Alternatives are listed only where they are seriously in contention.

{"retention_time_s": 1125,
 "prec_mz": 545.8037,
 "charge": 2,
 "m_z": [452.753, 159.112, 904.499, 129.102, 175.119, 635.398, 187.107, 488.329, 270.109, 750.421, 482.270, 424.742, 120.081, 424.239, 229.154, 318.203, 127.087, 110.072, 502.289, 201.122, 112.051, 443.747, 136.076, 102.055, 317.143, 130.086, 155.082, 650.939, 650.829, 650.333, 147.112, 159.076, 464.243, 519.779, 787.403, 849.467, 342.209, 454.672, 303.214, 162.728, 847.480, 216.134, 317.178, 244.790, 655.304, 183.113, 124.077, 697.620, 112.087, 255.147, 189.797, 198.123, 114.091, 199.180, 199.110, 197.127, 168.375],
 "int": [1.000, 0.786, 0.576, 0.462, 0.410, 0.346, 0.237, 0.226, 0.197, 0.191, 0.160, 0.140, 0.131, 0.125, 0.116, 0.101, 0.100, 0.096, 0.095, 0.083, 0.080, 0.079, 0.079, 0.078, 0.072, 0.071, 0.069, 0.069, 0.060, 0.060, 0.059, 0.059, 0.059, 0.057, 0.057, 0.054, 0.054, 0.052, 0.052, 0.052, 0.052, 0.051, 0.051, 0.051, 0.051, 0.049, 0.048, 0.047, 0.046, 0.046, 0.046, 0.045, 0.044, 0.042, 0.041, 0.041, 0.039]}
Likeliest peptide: SVGPDFGKKR, firm
Modifications: none; Formula: C48H79N15O14; Monoisotopic mass: 1089.5931 Da; Mass error: -0.2 ppm; Matched intensity: 64%; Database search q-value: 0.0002; Protein's organism: Homo sapiens; Measured neutral mass: 1089.593 Da
Fragment ions: imm. R-17 112.087; imm. F 120.081; int GP-28 127.087; int GP 155.082; a2 159.112; y1 175.119; b2 187.107; a3 216.134; int GPD 270.109; y2 303.214; y5(2+) 318.203; y7(2+) 424.239; y8-18(2+) 443.747; y8(2+) 452.753; y4 488.329; y9(2+) 502.289; y5 635.398; y6 750.421; y7 847.480; y8 904.499

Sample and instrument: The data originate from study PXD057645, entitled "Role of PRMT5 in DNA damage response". Sample origin: Homo sapiens. Sample conditions: treatment: untreated. Enzyme: trypsin. Tandem mass spectra were obtained on Orbitrap Exploris 240 by means of HCD fragmentation.